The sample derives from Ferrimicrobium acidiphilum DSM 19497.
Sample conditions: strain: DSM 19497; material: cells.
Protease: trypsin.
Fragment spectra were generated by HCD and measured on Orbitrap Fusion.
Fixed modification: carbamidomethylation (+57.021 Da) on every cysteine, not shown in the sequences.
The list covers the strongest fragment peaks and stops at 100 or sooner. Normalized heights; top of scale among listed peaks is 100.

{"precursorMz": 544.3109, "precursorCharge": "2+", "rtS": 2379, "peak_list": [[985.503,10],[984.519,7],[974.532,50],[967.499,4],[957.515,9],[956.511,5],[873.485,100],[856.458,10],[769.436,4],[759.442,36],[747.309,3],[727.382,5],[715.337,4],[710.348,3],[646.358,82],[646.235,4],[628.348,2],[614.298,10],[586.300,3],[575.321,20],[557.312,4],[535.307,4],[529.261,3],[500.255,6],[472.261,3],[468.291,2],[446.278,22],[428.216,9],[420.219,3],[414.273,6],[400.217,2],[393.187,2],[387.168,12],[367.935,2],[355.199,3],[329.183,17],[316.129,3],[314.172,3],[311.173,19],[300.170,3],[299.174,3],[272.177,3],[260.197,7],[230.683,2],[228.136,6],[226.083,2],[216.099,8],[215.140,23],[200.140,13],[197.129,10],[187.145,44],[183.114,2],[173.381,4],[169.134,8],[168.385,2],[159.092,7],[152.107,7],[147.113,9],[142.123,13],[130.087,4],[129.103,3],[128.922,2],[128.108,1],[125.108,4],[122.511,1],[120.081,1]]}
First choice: LTNIAEWLK
Assignment confidence: secure
PTMs: none
Monoisotopic mass: 1086.6073 Da
Intensity explained: 80%
Cleavages seen: 8 of 8
Organism: Ferrimicrobium acidiphilum
Measured neutral mass: 1086.607 Da
Annotated peaks:
ion	m/z
y1-18	129.103
y1-17	130.087
y1	147.113
immonium W	159.092
a2	187.145
b2-18	197.129
int NI-28	200.140
b2	215.140
int TN	216.099
int NI	228.136
y2	260.197
int WL-28	272.177
int NIA	299.174
int WL	300.170
b3-18	311.173
int IAE	314.172
int EW	316.129
b3	329.183
int AEW	387.168
int TNIA	400.217
int NIAE	428.216
y3	446.278
int IAEW	500.255
p-18^2+	535.307
y4-18	557.312
y4	575.321
y5-18	628.348
y5	646.358
y6	759.442
y7-17	856.458
y7	873.485
y8-17	957.515
y8	974.532